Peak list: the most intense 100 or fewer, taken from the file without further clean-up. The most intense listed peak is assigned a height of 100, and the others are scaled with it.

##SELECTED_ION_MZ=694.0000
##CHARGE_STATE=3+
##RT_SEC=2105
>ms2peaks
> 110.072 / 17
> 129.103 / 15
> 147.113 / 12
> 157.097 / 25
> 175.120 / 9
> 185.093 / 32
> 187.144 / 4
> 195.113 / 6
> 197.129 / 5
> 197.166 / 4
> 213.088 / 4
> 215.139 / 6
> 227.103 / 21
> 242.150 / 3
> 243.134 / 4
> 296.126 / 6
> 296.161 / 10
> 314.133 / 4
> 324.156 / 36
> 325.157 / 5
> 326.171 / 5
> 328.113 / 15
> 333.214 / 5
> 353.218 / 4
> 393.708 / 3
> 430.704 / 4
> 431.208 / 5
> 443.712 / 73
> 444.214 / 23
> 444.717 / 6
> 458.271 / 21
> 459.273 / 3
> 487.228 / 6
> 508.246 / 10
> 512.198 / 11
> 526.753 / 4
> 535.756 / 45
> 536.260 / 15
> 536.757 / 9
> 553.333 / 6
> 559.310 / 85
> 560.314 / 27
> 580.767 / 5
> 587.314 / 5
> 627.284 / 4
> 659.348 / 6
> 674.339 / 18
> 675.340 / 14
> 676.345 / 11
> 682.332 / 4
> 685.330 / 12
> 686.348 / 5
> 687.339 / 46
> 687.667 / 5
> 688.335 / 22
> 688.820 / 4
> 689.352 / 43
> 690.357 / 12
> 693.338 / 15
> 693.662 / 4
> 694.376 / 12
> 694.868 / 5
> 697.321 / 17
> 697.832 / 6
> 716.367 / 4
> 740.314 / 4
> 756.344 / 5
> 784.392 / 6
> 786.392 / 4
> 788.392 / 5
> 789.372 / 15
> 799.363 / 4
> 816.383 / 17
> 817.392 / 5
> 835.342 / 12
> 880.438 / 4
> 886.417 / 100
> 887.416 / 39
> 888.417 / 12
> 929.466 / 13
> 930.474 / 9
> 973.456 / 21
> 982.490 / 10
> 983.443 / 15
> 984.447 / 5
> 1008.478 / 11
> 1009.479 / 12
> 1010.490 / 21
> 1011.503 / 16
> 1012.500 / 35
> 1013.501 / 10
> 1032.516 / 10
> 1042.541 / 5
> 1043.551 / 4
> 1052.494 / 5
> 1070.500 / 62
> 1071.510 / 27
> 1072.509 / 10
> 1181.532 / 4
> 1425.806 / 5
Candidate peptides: {"(carb)-KLEC(cam)LPPEPSPDDPESVK": "99%"}
Theoretical neutral mass: 2078.9830 Da
From protein: FAS-associated factor 2 (FAF2, Q96CS3)
Measured neutral mass: 2078.978 Da
Stretches of unproven order: K1-L5, P7-E8, P14-E15, S16-V17
Ion assignments:
- y8, 886.417
- y5, 559.310
- y8(2+), 443.712
- y10, 1070.500
- b5, 687.339
- y10(2+), 535.756
- y8 13C, 887.416
- int PPE, 324.156
- int PS, 185.093
- y10 13C, 1071.510
- y5 13C, 560.314
- int PS-28, 157.097
- y8(2+) 13C, 444.214
- int PE, 227.103
- b8, 1010.490
- y9, 973.456
- y6, 674.339
- y13(2+), 697.321
- int PDD, 328.113
- y1-18, 129.103
- y10(2+) 13C, 536.260
- y7, 789.372
- y6 13C, 675.340
- y8 13C2, 888.417
- y1, 147.113
- int PSPDD, 512.198
- y6 13C2, 676.345
- y10 13C2, 1072.509
- y10(2+) 13C2, 536.757
- y9(2+), 487.228
- int LE-28, 215.139
- int PP, 195.113
- y8(2+) 13C2, 444.717
- b6, 784.392
- int EPS-18, 296.126
- y10-18, 1052.494
- int PPE 13C, 325.157
- y3, 333.214
- y10-18(2+), 526.753
- y11-18, 1181.532
- int EPS, 314.133
- int LE, 243.134
- int PD, 213.088
- y13-17(2+), 688.820

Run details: The biological source of the sample is Homo sapiens. Proteolysis was carried out with trypsin. How were the ions fragmented? By HCD.